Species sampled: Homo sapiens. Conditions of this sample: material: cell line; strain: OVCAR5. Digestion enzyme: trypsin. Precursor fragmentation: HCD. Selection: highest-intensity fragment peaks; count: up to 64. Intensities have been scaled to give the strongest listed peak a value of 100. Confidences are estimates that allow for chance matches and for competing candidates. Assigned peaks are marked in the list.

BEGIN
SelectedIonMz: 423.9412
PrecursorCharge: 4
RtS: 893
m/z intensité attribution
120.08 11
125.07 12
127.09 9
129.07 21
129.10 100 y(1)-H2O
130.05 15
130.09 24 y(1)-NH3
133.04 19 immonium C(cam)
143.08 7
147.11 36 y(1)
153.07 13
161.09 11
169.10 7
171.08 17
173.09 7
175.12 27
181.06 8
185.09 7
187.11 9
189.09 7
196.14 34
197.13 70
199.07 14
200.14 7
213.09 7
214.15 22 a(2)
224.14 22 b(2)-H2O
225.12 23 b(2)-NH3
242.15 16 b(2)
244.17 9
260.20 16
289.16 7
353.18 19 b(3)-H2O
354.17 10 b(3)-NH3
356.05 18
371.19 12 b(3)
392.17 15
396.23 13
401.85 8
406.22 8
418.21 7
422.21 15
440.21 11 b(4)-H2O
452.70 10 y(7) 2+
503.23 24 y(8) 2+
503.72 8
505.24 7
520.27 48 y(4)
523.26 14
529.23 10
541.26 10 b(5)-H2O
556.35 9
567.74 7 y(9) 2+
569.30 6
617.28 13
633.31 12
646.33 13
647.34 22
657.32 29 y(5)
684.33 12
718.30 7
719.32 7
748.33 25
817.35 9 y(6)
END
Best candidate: QIESTETSC[Carbamidomethyl]HGC[Carbamidomethyl]RK
Est. probability: 0.99
Next best: none close
Chemical formula: C65H109N23O26S2
Precursor error: +0.1 ppm
Bond coverage: 9 of 13
From protein: E3 ubiquitin-protein ligase RNF114 (RNF114, Q9Y508)
Protein positions: 83-96
Protein's organism: Homo sapiens
Observed mass: 1691.736 Da